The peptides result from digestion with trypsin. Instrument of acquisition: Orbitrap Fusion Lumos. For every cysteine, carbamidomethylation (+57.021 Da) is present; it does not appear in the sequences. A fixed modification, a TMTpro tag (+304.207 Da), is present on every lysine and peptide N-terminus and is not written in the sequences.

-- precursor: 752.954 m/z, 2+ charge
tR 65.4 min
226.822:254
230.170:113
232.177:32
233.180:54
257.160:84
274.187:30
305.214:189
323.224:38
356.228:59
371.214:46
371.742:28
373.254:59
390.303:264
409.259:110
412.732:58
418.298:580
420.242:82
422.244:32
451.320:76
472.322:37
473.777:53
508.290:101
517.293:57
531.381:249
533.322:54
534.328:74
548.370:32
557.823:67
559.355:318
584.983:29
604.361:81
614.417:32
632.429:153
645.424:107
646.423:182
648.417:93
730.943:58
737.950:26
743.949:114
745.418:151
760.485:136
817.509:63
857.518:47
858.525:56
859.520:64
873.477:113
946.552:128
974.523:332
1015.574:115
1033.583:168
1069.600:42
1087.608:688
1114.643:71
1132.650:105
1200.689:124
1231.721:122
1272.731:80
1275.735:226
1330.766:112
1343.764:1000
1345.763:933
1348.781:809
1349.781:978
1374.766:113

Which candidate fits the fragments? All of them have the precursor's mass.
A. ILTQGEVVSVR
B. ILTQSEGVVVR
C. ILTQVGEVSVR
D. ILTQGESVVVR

D fits best. In terms of matched b and y ions, the counts are 14 for A, 15 for B, 11 for C and 17 for D.

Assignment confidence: 0.99
Labelled peaks:
m/z 1087.608: y10
m/z 418.298: b1
m/z 974.523: y9
m/z 559.355: y5
m/z 390.303: a1
m/z 531.381: b2
m/z 305.214: cleaved tag
m/z 1033.583: b7
m/z 632.429: b3
m/z 745.418: y7
m/z 760.485: b4
m/z 946.552: b6
m/z 1231.721: b9
m/z 1015.574: b7-H2O
m/z 743.949: precursor-H2O(2+)
m/z 873.477: y8
m/z 1132.650: b8
m/z 257.160: y2-NH3
m/z 1114.643: b8-H2O
m/z 817.509: b5
m/z 356.228: y3-NH3
m/z 373.254: y3
m/z 1069.600: y10-H2O
m/z 472.322: y4
m/z 614.417: b3-H2O
m/z 274.187: y2